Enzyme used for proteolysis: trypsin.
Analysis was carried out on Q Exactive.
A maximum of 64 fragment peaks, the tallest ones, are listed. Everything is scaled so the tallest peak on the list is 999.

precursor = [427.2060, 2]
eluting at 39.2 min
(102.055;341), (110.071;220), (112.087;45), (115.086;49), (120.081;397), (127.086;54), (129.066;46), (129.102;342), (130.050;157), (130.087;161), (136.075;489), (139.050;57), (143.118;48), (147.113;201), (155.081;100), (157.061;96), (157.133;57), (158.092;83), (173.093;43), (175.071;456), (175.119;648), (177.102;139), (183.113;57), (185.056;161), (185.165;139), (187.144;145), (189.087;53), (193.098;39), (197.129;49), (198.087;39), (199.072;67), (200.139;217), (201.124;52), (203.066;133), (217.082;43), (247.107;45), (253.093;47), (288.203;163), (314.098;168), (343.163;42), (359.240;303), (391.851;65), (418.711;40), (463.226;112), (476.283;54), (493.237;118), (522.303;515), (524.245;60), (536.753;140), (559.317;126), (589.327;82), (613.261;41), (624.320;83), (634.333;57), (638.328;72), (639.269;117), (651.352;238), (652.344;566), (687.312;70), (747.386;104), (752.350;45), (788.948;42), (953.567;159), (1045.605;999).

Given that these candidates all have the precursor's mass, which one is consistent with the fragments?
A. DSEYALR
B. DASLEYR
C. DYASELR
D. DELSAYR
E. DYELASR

Best fit: A
Totals of matched b and y ions: 5 for A, 1 for B, 2 for C, 1 for D and 1 for E.

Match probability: 0.98
Ions assigned: E immonium = 102.055, R-NH3 immonium = 112.087, Y immonium = 136.075, y1-NH3+ = 158.092, a2+ = 175.071, y1+ = 175.119, b2-H2O+ = 185.056, b2+ = 203.066, y2+ = 288.203, b3-H2O+ = 314.098, y3+ = 359.240, y4+ = 522.303